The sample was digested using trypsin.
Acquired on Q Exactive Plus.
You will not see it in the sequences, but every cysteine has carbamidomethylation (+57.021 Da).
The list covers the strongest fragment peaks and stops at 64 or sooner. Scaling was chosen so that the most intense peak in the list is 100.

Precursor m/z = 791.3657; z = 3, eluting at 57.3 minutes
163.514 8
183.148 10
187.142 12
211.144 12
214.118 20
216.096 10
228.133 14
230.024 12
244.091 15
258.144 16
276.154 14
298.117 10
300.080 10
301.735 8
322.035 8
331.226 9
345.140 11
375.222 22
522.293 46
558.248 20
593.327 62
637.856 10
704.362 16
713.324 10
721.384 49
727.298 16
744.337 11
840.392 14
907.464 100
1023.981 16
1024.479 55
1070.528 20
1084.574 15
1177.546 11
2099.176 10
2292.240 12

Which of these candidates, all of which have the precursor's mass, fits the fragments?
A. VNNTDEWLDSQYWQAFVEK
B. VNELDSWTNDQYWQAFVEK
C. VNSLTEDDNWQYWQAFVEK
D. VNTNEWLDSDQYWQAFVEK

Answer: D

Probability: 0.99
Fragment ions: b2 = 214.118, int(NT) = 216.096, int(NE) = 244.091, y2-H2O = 258.144, y2 = 276.154, int(TNE) = 345.140, y3 = 375.222, y4 = 522.293, b5 = 558.248, y5 = 593.327, y6-NH3 = 704.362, y6 = 721.384, b6-NH3 = 727.298, b6 = 744.337, b7-NH3 = 840.392, y7 = 907.464, y8 = 1070.528